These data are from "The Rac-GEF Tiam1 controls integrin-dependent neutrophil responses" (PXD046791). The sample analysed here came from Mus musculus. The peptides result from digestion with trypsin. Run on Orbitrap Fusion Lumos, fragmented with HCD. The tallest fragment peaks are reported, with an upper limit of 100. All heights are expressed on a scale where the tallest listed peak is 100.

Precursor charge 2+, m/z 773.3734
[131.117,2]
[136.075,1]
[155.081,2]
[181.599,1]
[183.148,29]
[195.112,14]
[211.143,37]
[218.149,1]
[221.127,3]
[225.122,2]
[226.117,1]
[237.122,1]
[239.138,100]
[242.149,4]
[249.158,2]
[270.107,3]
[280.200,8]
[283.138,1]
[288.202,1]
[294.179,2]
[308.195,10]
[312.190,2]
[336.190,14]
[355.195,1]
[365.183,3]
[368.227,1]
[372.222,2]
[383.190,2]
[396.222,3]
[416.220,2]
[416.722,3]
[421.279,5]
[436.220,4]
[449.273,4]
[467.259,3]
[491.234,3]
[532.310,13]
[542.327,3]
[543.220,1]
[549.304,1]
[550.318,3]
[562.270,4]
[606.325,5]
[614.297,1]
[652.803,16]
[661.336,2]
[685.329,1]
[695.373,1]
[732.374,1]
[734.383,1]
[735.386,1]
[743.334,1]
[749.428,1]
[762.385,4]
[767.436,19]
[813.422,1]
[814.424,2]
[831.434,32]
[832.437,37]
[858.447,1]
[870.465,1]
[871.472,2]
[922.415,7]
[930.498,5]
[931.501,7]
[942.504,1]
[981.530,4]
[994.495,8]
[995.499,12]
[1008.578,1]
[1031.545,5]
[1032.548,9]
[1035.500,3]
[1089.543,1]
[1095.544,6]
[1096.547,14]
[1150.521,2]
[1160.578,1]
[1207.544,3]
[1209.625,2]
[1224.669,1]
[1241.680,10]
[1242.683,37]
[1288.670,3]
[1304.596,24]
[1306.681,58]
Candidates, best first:
1. LQPGDLC[+57.0215]TVAGW[+15.9949]GR	very low, 35%
Precursor neutral mass: 1544.732 Da
Fragment matches:
491.234 y4
562.270 y5
661.336 y6
762.385 y7
922.415 y8
1035.500 y9
1150.521 y10
1207.544 y11
1304.596 y12
652.803 y12^2
242.149 b2
396.222 b4
225.122 b2-17
606.325 b6-18
368.227 a4